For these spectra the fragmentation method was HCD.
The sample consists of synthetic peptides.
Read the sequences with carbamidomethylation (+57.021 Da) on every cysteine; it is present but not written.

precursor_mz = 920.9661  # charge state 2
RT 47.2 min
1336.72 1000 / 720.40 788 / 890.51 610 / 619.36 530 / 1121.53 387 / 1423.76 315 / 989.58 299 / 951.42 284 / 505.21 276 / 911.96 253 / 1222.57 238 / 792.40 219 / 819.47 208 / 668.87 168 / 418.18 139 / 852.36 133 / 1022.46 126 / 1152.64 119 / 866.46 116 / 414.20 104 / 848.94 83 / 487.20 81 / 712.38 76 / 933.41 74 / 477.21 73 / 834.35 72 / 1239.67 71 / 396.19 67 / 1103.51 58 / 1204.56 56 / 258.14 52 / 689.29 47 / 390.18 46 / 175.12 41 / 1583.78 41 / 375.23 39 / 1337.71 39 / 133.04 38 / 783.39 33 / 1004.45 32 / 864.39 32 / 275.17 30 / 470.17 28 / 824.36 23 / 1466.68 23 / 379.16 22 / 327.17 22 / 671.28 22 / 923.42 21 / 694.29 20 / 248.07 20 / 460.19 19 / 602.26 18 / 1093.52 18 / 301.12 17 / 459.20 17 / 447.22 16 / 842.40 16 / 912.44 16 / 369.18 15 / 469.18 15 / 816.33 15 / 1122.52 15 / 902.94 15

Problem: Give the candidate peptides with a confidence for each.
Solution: SGLCSPSYVAVTPFSLR
Certainty: high

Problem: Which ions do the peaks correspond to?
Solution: y1+ at 175.12 | y3+ at 375.23 | y5+ at 619.36 | y6+ at 720.40 | y7+ at 819.47 | y8+ at 890.51 | y9+ at 989.58 | y10+ at 1152.64 | y11+ at 1239.67 | y12+ at 1336.72 | y12++ at 668.87 | y13+ at 1423.76 | y13++ at 712.38 | y14+ at 1583.78 | y14++ at 792.40 | y15++ at 848.94 | b3+ at 258.14 | b4+ at 418.18 | b5+ at 505.21 | b6+ at 602.26 | b7+ at 689.29 | b8+ at 852.36 | b9+ at 951.42 | b10+ at 1022.46 | b11+ at 1121.53 | b12+ at 1222.57 | y14-H2O++ at 783.39 | b5-H2O+ at 487.20 | b7-H2O+ at 671.28 | b8-H2O+ at 834.35 | b9-H2O+ at 933.41 | b10-H2O+ at 1004.45 | b12-H2O+ at 1204.56 | a4+ at 390.18 | a5+ at 477.21 | a8+ at 824.36 | a9+ at 923.42 | precursor-H2O++ at 911.96 | precursor-NH3++ at 912.44 | CS internal at 248.07 | PSYV internal at 447.22 | imm(C(cam)) at 133.04

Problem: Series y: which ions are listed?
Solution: y1, y3, y5, y6, y7, y8, y9, y10, y11, y12, y13, y14 and y15.

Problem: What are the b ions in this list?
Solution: b3, b4, b5, b6, b7, b8, b9, b10, b11 and b12.

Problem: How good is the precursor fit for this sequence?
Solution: The calculated value is m/z 920.9667, and the resulting error is -0.7 ppm.

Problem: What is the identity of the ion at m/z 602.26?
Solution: The m/z 602.26 peak is b6+, meaning the first 6 residues (SGLCSP), charge 1+.